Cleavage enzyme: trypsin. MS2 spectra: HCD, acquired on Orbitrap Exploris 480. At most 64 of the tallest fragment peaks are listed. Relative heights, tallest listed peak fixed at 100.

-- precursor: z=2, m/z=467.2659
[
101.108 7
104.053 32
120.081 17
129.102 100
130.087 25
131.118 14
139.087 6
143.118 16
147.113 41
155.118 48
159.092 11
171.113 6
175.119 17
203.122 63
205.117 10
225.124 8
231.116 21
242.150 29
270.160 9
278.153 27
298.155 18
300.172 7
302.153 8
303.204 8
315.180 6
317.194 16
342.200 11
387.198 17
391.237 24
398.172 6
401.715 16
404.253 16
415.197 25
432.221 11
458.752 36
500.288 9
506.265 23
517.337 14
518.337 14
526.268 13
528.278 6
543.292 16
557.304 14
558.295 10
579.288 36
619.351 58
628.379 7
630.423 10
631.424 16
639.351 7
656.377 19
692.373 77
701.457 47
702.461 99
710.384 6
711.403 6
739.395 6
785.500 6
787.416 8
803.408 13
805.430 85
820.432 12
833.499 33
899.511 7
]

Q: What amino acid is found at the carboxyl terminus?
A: K, that is, lysine.

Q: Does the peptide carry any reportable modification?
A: No, there is none to report.

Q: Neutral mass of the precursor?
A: With 1.00728 as the proton mass, (m/z − 1.00728) × 2 = 932.517 Da.

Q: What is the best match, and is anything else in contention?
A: KWIDIMK [almost certain, 99%]

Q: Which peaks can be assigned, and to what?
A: 147.113: y1 | 278.153: y2 | 391.237: y3 | 506.265: y4 | 619.351: y5 | 805.430: y6 | 315.180: b2 | 543.292: b4 | 656.377: b5 | 787.416: b6 | 129.102: y1-H2O | 130.087: y1-NH3 | 298.155: b2-NH3 | 526.268: b4-NH3 | 639.351: b5-NH3 | 101.108: a1 | 628.379: a5 | 458.752: precursor-NH3++ | 342.200: IDI internal | 415.197: WID internal | 528.278: WIDI internal | 104.053: imm(M) | 159.092: imm(W)
Likely interfering peptide: VMAIITGVK [z=2] - 231.116: b2 | 302.153: b3 | 303.204: y3 | 404.253: y4 | 517.337: y5 | 630.423: y6 | 701.457: y7